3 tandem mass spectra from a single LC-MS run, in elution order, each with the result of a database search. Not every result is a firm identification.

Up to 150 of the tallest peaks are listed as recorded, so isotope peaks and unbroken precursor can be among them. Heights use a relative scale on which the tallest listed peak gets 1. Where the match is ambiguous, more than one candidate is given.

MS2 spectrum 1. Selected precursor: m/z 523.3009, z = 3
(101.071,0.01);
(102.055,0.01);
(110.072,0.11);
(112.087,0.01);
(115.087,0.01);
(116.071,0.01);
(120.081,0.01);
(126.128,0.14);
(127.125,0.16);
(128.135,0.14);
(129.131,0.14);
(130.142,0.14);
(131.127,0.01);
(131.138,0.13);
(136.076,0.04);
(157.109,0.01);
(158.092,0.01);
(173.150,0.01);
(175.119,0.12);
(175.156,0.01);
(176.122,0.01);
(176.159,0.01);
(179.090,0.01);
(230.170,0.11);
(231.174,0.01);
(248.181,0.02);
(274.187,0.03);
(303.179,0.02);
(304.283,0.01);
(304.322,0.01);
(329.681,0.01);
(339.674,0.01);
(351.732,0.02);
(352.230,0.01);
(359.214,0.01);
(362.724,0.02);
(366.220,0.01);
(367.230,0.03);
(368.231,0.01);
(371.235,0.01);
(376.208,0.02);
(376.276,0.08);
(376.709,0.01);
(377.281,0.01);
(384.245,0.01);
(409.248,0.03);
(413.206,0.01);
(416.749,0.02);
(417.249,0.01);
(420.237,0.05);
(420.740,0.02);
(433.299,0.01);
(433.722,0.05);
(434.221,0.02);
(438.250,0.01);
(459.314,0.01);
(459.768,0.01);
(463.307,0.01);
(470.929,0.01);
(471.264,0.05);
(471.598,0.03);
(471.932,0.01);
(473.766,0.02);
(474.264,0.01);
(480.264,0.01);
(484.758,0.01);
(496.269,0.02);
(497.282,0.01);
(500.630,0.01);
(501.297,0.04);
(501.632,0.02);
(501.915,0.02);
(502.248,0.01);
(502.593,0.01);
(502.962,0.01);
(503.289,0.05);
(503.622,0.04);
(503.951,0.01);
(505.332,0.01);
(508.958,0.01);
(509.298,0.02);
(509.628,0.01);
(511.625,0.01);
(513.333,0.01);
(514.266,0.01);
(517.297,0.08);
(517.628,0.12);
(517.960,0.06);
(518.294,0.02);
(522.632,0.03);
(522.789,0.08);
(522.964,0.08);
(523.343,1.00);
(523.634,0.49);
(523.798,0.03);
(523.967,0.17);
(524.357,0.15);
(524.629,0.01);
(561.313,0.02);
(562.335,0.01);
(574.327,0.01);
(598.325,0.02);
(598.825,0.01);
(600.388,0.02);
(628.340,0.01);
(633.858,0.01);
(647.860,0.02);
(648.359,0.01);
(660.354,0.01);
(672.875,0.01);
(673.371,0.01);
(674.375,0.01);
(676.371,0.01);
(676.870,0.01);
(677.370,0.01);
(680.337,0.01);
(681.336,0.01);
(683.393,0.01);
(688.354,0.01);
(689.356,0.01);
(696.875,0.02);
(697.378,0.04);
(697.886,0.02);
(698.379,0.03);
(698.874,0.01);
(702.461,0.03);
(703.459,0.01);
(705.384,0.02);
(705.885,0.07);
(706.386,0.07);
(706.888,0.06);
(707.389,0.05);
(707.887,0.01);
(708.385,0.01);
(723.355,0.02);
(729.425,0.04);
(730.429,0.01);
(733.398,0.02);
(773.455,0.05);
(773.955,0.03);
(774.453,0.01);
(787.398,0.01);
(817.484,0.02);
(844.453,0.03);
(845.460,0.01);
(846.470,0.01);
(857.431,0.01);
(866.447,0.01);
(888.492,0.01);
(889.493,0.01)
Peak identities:
  127.13 reporter ion
  130.14 reporter ion
  126.13 reporter ion
  129.13 reporter ion
  128.14 reporter ion
  131.14 reporter ion
  517.63 p-NH3+++
  175.12 y1
  230.17 intact tag
  517.30 p-H2O+++
  517.96 p-NH3+++ isotope
  433.72 y7++
  697.38 b8++
  702.46 b2
  274.19 y2
  409.25 b3++
  600.39 y5
  817.48 b3
  434.22 y7++ isotope
  697.89 b8++ isotope
  376.21 y6++
  351.73 b2++
  518.29 p-NH3+++ 2nd isotope
  598.33 b6++
  733.40 y6-H2O
  647.86 b7++
  158.09 y1-NH3
  484.76 b4++
  112.09 imm R-NH3
  376.71 y6++ isotope
  598.83 b6++ isotope
  157.11 y1-H2O
  231.17 intact tag isotope
  352.23 b2++ isotope
  648.36 b7++ isotope
  176.12 y1 isotope
  703.46 b2 isotope
  866.45 y7
  101.07 imm Q
Sequence: [TMT6plex]-K[TMT6plex]DDEVQVVR + a sodium ion in place of a proton (+21.982 Da) (site open)
How sure: high

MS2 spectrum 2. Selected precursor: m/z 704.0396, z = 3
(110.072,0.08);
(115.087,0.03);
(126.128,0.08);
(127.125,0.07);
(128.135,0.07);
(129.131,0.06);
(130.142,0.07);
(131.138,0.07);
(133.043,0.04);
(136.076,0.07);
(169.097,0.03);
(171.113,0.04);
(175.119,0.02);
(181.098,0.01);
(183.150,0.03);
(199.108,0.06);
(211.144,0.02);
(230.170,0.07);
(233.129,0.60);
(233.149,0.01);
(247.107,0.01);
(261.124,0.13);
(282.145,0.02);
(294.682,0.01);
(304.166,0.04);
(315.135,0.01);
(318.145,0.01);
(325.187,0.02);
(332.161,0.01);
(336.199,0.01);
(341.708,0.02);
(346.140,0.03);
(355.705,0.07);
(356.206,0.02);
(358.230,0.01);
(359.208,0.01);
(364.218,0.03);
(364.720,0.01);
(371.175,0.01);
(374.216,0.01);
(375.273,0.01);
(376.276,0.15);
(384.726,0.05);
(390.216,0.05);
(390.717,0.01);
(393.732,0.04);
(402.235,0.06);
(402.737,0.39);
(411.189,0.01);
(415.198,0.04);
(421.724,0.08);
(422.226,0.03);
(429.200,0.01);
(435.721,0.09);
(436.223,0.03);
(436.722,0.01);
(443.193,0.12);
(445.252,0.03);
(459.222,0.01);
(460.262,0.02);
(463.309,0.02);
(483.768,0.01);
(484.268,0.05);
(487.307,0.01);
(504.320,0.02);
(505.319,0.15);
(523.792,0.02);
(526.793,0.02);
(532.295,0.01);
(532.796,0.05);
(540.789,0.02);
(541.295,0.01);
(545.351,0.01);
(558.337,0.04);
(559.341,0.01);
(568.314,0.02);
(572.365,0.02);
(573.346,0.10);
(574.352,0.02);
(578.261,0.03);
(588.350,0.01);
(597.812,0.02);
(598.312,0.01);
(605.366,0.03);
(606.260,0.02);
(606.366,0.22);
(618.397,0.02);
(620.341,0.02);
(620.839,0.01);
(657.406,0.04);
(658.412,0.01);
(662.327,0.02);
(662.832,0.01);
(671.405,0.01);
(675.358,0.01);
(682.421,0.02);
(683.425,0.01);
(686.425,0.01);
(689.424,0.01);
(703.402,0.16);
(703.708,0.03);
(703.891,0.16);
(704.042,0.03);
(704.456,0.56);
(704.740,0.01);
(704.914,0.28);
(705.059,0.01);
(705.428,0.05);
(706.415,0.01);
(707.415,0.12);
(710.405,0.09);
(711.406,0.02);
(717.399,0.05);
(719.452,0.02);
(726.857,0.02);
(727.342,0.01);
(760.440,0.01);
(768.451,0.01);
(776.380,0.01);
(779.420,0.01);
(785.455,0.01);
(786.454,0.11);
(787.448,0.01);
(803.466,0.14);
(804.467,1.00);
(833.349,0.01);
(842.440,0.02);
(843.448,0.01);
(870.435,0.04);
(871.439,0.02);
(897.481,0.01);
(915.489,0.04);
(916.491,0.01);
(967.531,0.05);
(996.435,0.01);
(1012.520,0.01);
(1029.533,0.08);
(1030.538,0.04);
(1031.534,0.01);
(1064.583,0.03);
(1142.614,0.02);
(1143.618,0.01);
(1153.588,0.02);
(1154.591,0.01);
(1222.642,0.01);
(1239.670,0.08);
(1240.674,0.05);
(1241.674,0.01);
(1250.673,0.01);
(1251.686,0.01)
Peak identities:
  786.45 y7
  573.35 b3
  435.72 b5++
  710.41 b4
  1029.53 y9
  110.07 imm H
  1239.67 y11
  126.13 reporter ion
  128.14 reporter ion
  230.17 intact tag
  127.13 reporter ion
  355.71 b4++
  130.14 reporter ion
  131.14 reporter ion
  129.13 reporter ion
  384.73 y7-H2O++
  1240.67 y11 isotope
  915.49 y8
  558.34 y5
  133.04 imm C(cam)
  870.44 b5
  393.73 y7++
  657.41 y6
  1030.54 y9 isotope
  436.22 b5++ isotope
  703.71 p+++
  704.04 p+++ isotope
  445.25 y4
  711.41 b4 isotope
  175.12 y1
  460.26 b2
  842.44 a5
  726.86 b10++
  574.35 b3 isotope
  1142.61 y10
  620.34 y11++
  540.79 b7++
  356.21 y3-H2O
  871.44 b5 isotope
  597.81 b8++
  662.33 b9++
  325.19 internal PLN
  916.49 y8 isotope
  1241.67 y11 2nd isotope
  371.18 internal C[Carbamidomethyl]PL
  545.35 a3
  1143.62 y10 isotope
  662.83 b9++ isotope
  541.30 b7++ isotope
  897.48 y8-H2O
  559.34 y5 isotope
  598.31 b8++ isotope
  374.22 y3
  1222.64 y11-NH3
  658.41 y6 isotope
  436.72 b5++ 2nd isotope
  1031.53 y9 2nd isotope
  843.45 a5 isotope
  620.84 y11++ isotope
Sequence: [TMT6plex]-ETLHC[Carbamidomethyl]PLNEEVIAQAR selected as M+1
How sure: very high

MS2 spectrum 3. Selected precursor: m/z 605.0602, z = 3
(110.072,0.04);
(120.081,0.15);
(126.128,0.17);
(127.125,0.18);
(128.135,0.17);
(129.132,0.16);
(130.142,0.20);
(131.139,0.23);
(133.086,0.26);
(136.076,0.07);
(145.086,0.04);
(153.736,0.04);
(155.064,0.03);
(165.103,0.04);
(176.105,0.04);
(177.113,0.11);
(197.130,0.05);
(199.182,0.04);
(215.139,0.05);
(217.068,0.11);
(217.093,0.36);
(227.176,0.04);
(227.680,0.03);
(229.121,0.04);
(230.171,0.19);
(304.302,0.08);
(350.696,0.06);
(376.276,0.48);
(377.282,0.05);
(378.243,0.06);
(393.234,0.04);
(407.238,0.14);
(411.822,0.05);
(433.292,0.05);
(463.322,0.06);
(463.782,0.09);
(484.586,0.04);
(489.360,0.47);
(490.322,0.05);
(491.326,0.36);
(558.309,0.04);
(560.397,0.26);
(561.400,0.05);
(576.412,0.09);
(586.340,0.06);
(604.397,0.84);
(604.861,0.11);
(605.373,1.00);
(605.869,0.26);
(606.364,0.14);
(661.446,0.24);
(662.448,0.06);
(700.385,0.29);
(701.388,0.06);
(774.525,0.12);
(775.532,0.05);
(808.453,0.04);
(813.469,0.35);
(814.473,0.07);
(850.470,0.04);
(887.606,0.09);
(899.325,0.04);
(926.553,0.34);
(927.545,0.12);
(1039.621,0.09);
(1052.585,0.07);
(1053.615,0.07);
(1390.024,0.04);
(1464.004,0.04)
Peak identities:
  376.28 y1
  489.36 y2
  813.47 b5
  926.55 b6
  700.39 b4
  560.40 y3
  661.45 y4
  131.14 reporter ion
  130.14 reporter ion
  230.17 intact tag
  127.13 reporter ion
  126.13 reporter ion
  128.14 reporter ion
  129.13 reporter ion
  774.53 y5
  887.61 y6
  814.47 b5 isotope
  701.39 b4 isotope
  586.34 b3
  662.45 y4 isotope
  561.40 y3 isotope
  775.53 y5 isotope
  377.28 y1 isotope
  215.14 internal LT
  197.13 internal LT-H2O
  227.18 internal LL
  199.18 internal LL-CO
Sequence: [TMT6plex]-N[Deamidated]LQNLLILTAIK[TMT6plex]
How sure: moderate
Also possible: [TMT6plex]-NLQ[Deamidated]NLLILTAIK[TMT6plex] (very low)

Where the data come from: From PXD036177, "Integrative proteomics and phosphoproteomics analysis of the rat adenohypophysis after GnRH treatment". Organism(s): Rattus norvegicus. Conditions of this sample: material: adenohypophysis; multiplexed conditions: negative control and GnRH (gonadorelin) treated. The digesting enzyme was trypsin. Acquisition details: instrument Q Exactive HF, fragmentation HCD.